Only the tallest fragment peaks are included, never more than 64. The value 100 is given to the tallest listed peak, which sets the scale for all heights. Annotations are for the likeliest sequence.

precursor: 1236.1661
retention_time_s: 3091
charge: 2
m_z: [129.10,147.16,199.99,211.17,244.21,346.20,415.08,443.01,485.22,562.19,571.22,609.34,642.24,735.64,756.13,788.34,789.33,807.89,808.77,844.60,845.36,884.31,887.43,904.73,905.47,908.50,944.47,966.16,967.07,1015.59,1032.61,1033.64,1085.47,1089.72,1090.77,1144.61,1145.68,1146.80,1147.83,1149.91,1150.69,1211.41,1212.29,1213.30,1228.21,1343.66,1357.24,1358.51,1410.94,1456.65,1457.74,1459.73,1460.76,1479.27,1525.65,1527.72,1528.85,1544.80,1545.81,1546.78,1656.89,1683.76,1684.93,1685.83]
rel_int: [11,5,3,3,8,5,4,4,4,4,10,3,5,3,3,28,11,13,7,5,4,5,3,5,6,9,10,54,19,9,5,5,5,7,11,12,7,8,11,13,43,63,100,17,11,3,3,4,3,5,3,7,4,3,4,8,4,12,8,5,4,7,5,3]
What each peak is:
147.16 y(1)
346.20 y(3)
562.19 y(5)
788.34 y(7)
887.43 y(8)
944.47 y(9)
1015.59 y(10)
1149.91 y(21)^2+
1343.66 b(12)
1456.65 b(13)
1527.72 b(14)
1683.76 b(16)
129.10 y(1)-18
199.99 y(2)-18
571.22 b(5)-18
789.33 y(7) isotope
1457.74 b(13) isotope
1528.85 b(14) isotope
1684.93 b(16) isotope
Match: GDFRITANQNLIIAGVPESEKAK
Confidence: 0.90
Other candidates: n/a
Mass error: -0.1 ppm; Share of listed intensity explained: 22%

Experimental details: Protease: trypsin. Acquisition details: instrument Orbitrap Fusion, fragmentation HCD. Low-resolution MS/MS; allow 0.5 m/z on fragment masses.